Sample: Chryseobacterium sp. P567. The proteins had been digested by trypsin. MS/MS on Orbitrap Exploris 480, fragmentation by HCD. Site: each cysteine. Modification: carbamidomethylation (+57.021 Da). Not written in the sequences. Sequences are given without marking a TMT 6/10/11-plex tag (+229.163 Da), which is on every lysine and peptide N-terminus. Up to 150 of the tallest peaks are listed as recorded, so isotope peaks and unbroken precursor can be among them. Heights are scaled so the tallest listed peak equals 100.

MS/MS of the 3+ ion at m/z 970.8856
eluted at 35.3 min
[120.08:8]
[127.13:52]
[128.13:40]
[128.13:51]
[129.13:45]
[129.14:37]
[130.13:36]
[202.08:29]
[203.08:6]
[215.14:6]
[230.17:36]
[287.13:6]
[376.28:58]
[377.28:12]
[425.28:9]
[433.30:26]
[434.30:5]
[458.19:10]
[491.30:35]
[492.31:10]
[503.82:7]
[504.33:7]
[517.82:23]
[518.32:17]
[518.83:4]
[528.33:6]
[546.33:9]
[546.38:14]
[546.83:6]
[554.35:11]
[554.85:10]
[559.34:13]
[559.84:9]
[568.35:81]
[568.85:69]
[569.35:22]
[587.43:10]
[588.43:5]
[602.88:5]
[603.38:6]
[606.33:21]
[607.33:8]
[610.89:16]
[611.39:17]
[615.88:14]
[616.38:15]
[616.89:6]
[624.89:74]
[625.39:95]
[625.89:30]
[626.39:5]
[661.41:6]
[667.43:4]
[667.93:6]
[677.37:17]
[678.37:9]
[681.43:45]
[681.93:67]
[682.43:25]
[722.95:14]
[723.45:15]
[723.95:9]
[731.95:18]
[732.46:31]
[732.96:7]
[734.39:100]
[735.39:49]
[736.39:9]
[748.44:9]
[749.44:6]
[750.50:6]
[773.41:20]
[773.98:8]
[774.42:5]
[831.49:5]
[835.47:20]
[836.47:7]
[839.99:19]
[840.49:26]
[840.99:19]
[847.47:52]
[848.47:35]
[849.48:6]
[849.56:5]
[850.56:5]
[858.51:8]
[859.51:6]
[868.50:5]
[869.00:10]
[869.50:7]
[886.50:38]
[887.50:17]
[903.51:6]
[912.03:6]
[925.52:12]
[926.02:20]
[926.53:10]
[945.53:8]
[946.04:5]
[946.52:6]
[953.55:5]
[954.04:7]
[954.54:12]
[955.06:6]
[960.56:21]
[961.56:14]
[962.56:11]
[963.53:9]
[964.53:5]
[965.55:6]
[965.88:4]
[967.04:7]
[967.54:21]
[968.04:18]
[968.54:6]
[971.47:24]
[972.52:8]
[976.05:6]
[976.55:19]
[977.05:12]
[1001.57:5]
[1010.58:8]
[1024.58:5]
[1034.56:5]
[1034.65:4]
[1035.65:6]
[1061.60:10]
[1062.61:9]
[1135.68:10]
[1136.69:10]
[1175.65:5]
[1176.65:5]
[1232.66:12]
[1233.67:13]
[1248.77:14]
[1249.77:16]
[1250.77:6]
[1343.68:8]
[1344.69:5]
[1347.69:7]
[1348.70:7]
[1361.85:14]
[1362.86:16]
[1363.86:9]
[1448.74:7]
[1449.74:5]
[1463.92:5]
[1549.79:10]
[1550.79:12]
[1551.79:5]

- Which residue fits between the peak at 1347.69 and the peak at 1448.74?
  A difference of 101.05 is observed; it matches threonine (T), residue mass 101.05.

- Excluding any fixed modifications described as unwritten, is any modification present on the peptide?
  None to report.

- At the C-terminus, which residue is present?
  Lysine, written K.

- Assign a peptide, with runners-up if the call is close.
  {"KYVGQTLITTDGNTLLGADDK": "99%"}

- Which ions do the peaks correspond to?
  - 127.13: reporter ion
- 128.13: reporter ion
- 128.13: reporter ion
- 129.13: reporter ion
- 129.14: reporter ion
- 130.13: reporter ion
- 215.14: TL internal
- 230.17: cleaved tag
- 287.13: GQT internal
- 376.28: y1
- 377.28: y1 13C
- 425.28: b3²⁺
- 491.30: y2
- 492.31: y2 13C
- 517.82: b5²⁺
- 518.32: b5²⁺ 13C
- 518.83: b5²⁺ 13C2
- 559.34: b6-H2O²⁺
- 559.84: b6-H2O²⁺ 13C
- 568.35: b6²⁺
- 568.85: b6²⁺ 13C
- 569.35: b6²⁺ 13C2
- 587.43: b1
- 588.43: b1 13C
- 606.33: y3
- 607.33: y3 13C
- 615.88: b7-H2O²⁺
- 616.38: b7-H2O²⁺ 13C
- 616.89: b7-H2O²⁺ 13C2
- 624.89: b7²⁺
- 625.39: b7²⁺ 13C
- 625.89: b7²⁺ 13C2
- 626.39: b7²⁺ 13C3
- 677.37: y4
- 678.37: y4 13C
- 681.43: b8²⁺
- 681.93: b8²⁺ 13C
- 682.43: b8²⁺ 13C2
- 722.95: b9-H2O²⁺
- 723.45: b9-H2O²⁺ 13C
- 723.95: b9-H2O²⁺ 13C2
- 731.95: b9²⁺
- 732.46: b9²⁺ 13C
- 732.96: b9²⁺ 13C2
- 734.39: y5
- 735.39: y5 13C
- 736.39: y5 13C2
- 750.50: b2
- 831.49: b11-NH3²⁺
- 839.99: b11²⁺
- 840.49: b11²⁺ 13C
- 840.99: b11²⁺ 13C2
- 847.47: y6
- 848.47: y6 13C
- 849.48: y6 13C2
- 849.56: b3
- 850.56: b3 13C
- 868.50: b12²⁺
- 869.00: b12²⁺ 13C
- 869.50: b12²⁺ 13C2
- 925.52: b13²⁺
- 926.02: b13²⁺ 13C
- 926.53: b13²⁺ 13C2
- 960.56: y7
- 961.56: y7 13C
- 962.56: y7 13C2
- 967.04: b14-H2O²⁺
- 967.54: b14-NH3²⁺
- 968.04: b14-NH3²⁺ 13C
- 968.54: b14-NH3²⁺ 13C2
- 976.05: b14²⁺
- 1061.60: y8
- 1062.61: y8 13C
- 1135.68: b6
- 1136.69: b6 13C
- 1175.65: y9
- 1176.65: y9 13C
- 1232.66: y10
- 1233.67: y10 13C
- 1248.77: b7
- 1249.77: b7 13C
- 1250.77: b7 13C2
- 1347.69: y11
- 1361.85: b8
- 1362.86: b8 13C
- 1363.86: b8 13C2
- 1448.74: y12
- 1449.74: y12 13C
- 1549.79: y13
- 1550.79: y13 13C
- 1551.79: y13 13C2

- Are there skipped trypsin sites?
  1 altogether: after K1.

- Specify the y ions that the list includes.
  y1, y2, y3, y4, y5, y6, y7, y8, y9, y10, y11, y12 and y13.

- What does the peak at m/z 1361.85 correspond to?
  m/z 1361.85 = b8; the first 8 residues (KYVGQTLI), charge 1+.